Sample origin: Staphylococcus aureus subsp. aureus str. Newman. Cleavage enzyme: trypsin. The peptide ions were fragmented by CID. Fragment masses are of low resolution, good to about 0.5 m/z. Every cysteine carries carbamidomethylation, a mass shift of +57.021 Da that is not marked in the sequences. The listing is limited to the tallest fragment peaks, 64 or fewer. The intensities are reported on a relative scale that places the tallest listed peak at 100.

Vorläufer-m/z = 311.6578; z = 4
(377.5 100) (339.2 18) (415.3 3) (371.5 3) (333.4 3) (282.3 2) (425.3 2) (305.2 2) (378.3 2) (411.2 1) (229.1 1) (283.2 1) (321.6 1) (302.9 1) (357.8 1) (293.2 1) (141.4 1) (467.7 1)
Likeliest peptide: IDWDR[Label:13C(6)15N(4)]EHPR[Label:13C(6)15N(4)]
P(correct): 95%
Explained intensity: 83%; Bond coverage: 3 of 8; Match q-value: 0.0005; Protein: Putative formate dehydrogenase SAV2309 (SAV2309, Q931G2); Protein positions: 168-176; Order not shown by the fragments: W3-H7, P8-R9
Fragment annotation: {"282.3": "y2", "339.2": "y7^3+", "377.5": "y8^3+"}